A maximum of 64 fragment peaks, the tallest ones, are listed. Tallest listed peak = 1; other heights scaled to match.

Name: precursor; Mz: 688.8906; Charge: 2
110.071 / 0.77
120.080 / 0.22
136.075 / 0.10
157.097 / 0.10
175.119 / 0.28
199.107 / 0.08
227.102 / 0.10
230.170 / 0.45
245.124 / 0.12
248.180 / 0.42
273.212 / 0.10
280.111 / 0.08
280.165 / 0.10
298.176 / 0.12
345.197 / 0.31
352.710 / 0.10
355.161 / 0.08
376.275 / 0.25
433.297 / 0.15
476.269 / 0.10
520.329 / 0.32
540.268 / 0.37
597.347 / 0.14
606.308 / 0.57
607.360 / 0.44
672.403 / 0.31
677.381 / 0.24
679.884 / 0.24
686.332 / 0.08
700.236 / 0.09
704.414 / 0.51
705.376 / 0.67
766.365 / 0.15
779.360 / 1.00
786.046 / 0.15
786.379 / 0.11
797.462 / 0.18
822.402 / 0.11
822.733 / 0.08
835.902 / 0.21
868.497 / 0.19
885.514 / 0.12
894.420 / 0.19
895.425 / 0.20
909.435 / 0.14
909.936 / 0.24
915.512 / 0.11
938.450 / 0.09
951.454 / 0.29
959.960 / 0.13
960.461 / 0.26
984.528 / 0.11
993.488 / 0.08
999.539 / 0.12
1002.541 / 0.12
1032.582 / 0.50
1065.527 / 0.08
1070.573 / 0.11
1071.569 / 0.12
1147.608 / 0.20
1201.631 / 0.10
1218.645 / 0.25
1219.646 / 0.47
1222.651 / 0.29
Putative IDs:
1) [+229.1629]-DFNVPLSISR (99%)
Modifications: a TMT 6/10/11-plex tag on the N-terminus | Precursor mass error: +0.3 ppm | Intensity explained: 32% | Backbone bonds with an ion: 7 of 9 | Neutral mass: 1375.767 Da
Peaks accounted for: 175.119 [y1], 672.403 [y6], 885.514 [y8], 1032.582 [y9], 345.197 [b1], 606.308 [b3], 705.376 [b4], 915.512 [b6], 1002.541 [b7], 245.124 [y2-17], 984.528 [b7-18], 677.381 [a4], 679.884 [parent-18^2+], 280.165 [internal PLS-18], 298.176 [internal PLS], 120.080 [immonium F], 230.170 [intact tag]
Probable co-eluting peptide: [+229.1629]-YM[+15.9949]PEQVAMATVTALHR [z=3] - 540.268 [b2], 597.347 [y5], 766.365 [b4], 797.462 [y7], 868.497 [y8], 894.420 [b5], 993.488 [b6], 999.539 [y9], 1070.573 [y10]

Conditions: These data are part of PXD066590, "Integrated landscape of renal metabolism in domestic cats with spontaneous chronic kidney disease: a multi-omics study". Sample: Felis catus. Sample conditions: material: kidney medulla. Protein digestion was performed with trypsin. Analysis was carried out on Orbitrap Fusion Lumos.